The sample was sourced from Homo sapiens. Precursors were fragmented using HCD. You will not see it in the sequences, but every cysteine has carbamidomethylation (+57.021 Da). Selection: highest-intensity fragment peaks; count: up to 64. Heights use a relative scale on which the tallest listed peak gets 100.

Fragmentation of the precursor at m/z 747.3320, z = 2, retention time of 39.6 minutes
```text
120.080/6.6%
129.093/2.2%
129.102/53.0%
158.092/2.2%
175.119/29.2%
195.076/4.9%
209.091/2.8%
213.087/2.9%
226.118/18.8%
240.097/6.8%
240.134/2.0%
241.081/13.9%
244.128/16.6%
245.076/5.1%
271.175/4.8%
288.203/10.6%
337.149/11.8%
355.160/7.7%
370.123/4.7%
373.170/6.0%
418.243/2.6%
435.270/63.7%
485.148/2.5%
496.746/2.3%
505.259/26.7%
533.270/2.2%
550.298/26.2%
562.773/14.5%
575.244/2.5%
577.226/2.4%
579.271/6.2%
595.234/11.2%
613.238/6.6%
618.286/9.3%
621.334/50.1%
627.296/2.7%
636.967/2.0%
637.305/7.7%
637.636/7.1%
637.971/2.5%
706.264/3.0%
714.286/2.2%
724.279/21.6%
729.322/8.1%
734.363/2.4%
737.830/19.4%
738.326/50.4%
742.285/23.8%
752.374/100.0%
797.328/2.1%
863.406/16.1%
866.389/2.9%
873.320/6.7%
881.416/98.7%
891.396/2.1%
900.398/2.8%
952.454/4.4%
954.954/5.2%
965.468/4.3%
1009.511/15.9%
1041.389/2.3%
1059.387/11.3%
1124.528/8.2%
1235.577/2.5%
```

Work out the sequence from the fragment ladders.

Precursor at m/z 747.3320 and 2+, hence neutral mass 1492.649 Da.

y-ion ladder, read starting at the C-terminus, from H2O plus a proton (19.018):
y1 175.119: +156.101 = R
y2 288.203: +113.084 = L/I
y3 435.270: +147.067 = F
y4 550.298: +115.028 = D
y5 621.334: +71.036 = A
y6 752.374: +131.040 = M
y7 881.416: +129.042 = E
y8 1009.511: +128.095 = K
y9 1124.528: +115.017 = D
Step from the final y ion to the whole peptide (MH+): 369.13 = an unresolved gap

We read the b series from the N-terminus, starting from a proton (1.007):
b? 241.081: +240.074 = an unresolved gap
b? 370.123: +129.042 = E
b? 485.148: +115.025 = D
b? 613.238: +128.090 = K
b? 742.285: +129.047 = E
b? 873.320: +131.035 = M
b? 1059.387: +186.067 = possibly W, or A + D, or E + G (order not shown)
From the last b ion to the whole peptide (MH+ - H2O): 416.26 = an unresolved gap

Together the steps give [240.074]EDKEMADFLR, with each open stretch written as its mass. L stands for leucine or isoleucine, which have the same mass.

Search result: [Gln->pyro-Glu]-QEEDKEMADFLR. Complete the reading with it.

240.074 Da is [Gln->pyro-Glu]-QE, whose residues add up to 240.075.
Peptide mass: 1492.650 Da (calculated).

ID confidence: almost certain, 99%
Assignments: 175.12 is y1, 288.20 is y2, 435.27 is y3, 550.30 is y4, 621.33 is y5, 752.37 is y6, 881.42 is y7, 1009.51 is y8, 505.26 is y8^2, 1124.53 is y9, 562.77 is y9^2, 627.30 is y10^2, 241.08 is b2, 370.12 is b3, 485.15 is b4, 613.24 is b5, 742.29 is b6, 873.32 is b7, 1059.39 is b9, 158.09 is y1-NH3, 271.18 is y2-NH3, 418.24 is y3-NH3, 533.27 is y4-NH3, 734.36 is y6-H2O, 863.41 is y7-H2O, 496.75 is y8-NH3^2, 1235.58 is y10-H2O, 618.29 is y10-H2O^2, 595.23 is b5-H2O, 724.28 is b6-H2O, 1041.39 is b9-H2O, 213.09 is a2, 738.33 is precursor-H2O^2, 244.13 is internal DK, 245.08 is internal ED, 355.16 is internal EDK-H2O, 373.17 is internal EDK, 120.08 is imm F